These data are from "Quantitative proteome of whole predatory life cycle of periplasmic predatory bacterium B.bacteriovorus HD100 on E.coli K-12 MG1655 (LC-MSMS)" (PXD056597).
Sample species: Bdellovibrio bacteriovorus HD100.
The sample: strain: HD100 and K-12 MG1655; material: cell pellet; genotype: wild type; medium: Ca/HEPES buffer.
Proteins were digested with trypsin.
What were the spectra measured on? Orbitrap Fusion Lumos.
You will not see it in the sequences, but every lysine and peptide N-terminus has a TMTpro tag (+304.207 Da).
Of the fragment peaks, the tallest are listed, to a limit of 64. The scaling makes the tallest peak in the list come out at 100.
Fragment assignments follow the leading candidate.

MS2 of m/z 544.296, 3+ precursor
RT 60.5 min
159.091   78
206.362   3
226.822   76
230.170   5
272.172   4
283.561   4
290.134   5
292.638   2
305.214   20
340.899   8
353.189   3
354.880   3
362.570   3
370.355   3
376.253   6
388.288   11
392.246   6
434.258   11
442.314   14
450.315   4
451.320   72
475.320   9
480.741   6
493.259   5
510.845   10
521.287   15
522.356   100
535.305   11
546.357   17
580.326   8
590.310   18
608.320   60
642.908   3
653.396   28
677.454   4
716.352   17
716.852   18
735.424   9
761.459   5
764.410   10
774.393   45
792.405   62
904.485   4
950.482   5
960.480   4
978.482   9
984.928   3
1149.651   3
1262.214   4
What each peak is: 451.32 [y1+ +K]; 522.36 [y2+ +A]; 653.40 [y3+ +M]; 392.25 [b1+ +S]; 521.29 [b2+ +E]; 608.32 [b3+ +S]; 792.41 [b5+ +PS]; 978.48 [b6+ +W]; 590.31 [b3-H2O+]; 774.39 [b5-H2O+]; 960.48 [b6-H2O+]; 580.33 [a3+]; 764.41 [a5+]; 159.09 [Imm-W]; 305.21 [cleaved tag]
Proposed sequence: SESPSWMAK
Match confidence: 0.99
Modified residues: only the fixed ones
Molecular formula: C60[13C]14H117N13[15N]4O21S
Calculated mass: 1629.8682 Da
Explained intensity: 64%
Bonds covered: 7 of 8
Measured neutral mass: 1629.866 Da